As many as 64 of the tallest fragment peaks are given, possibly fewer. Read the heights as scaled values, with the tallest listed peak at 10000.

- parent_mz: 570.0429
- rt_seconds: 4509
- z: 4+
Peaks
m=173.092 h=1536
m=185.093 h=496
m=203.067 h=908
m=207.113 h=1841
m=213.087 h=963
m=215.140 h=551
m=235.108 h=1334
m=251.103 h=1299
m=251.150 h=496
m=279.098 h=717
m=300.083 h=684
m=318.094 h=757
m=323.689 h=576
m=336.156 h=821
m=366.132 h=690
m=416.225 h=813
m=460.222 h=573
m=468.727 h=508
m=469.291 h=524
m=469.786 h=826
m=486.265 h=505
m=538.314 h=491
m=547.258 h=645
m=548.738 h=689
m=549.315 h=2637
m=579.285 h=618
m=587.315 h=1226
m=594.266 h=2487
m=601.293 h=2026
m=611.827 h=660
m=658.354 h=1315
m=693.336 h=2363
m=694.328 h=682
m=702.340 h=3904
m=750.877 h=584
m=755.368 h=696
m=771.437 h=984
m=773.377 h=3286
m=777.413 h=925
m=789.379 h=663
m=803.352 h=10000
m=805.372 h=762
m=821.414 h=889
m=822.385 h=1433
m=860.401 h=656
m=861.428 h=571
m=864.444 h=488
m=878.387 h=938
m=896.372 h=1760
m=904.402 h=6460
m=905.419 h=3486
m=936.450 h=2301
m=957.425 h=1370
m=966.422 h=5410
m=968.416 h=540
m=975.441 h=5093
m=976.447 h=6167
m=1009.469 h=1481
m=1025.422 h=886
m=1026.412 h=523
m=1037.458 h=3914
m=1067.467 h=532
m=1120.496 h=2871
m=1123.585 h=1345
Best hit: HIIQGPMYDVSGAHPVNVTNK, fairly high, 90%
PTMs: none
Elemental formula: C100H157N29O30S
Monoisotopic mass: 2276.1372 Da
Intensity explained: 9%
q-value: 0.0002
Precursor neutral mass: 2276.142 Da
Explained peaks: 549.315: b5, 173.092: y3-NH3(2+), 1123.585: y11, 771.437: y7, 777.413: b7, 611.827: y12(2+), 750.877: y14(2+), 323.689: b6(2+), 251.150: b2

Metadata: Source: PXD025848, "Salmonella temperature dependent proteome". The sample comes from Salmonella enterica subsp. enterica serovar Typhimurium str. 14028S. enzyme=trypsin. Run on Q Exactive.